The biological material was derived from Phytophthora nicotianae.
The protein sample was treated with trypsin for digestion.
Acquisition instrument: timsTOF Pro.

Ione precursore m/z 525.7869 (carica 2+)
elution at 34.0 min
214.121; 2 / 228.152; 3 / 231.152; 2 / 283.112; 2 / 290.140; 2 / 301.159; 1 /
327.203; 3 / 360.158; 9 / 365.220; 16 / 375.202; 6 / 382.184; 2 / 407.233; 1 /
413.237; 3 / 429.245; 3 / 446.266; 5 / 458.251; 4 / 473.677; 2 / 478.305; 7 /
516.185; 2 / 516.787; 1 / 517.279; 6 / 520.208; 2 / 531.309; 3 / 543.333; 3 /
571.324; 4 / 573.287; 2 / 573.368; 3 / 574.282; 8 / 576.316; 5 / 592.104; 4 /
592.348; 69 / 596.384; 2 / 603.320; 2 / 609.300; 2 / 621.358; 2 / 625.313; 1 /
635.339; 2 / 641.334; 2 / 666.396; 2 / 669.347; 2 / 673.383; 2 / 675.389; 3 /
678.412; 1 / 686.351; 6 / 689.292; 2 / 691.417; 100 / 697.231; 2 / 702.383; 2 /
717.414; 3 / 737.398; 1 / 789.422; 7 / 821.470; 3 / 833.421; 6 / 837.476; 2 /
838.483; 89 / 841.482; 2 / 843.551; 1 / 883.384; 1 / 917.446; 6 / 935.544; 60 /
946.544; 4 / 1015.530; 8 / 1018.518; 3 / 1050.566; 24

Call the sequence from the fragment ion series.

The uncharged mass of the precursor at m/z 525.7869 (2+) is 1049.559 Da.

The y series goes from the C-terminus, and its starting value is water plus a proton (19.018):
y ion 365.220: +346.202 = a gap of unknown composition
y ion 478.305: +113.085 = L/I
y ion 592.348: +114.043 = N
y ion 691.417: +99.069 = V
y ion 838.483: +147.066 = F
y ion 935.544: +97.061 = P
Going from the last y ion to the whole peptide (MH+): 115.02 = D

Here is the b series, read from the N-terminus and starting from a proton (1.007):
b ion 360.158: +359.151 = a gap of unknown composition
b ion 686.351: +326.193 = a gap of unknown composition
b ion 833.421: +147.070 = F
Step from the final b ion to the whole peptide (MH+ - H2O): 199.13 = a gap that could be A + K

Sequence with mass gaps: DPFVNLF[199.13 Da]. Any L could be I.

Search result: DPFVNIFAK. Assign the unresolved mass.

AK weighs 199.132, for the gap of 199.13.
Total: 1049.555 Da calculated, 1049.559 Da from the precursor.

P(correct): 0.99
Ion assignments:
* 365.220 = y3+
* 478.305 = y4+
* 592.348 = y5+
* 691.417 = y6+
* 838.483 = y7+
* 935.544 = y8+
* 360.158 = b3+
* 686.351 = b6+
* 833.421 = b7+
* 821.470 = y7-NH3+
* 516.787 = precursor-H2O++
* 517.279 = precursor-NH3++
* 1050.566 = precursor+
* 214.121 = internal-VN
* 327.203 = internal-VNI
* 375.202 = internal-NIF
* 571.324 = internal-PFVNI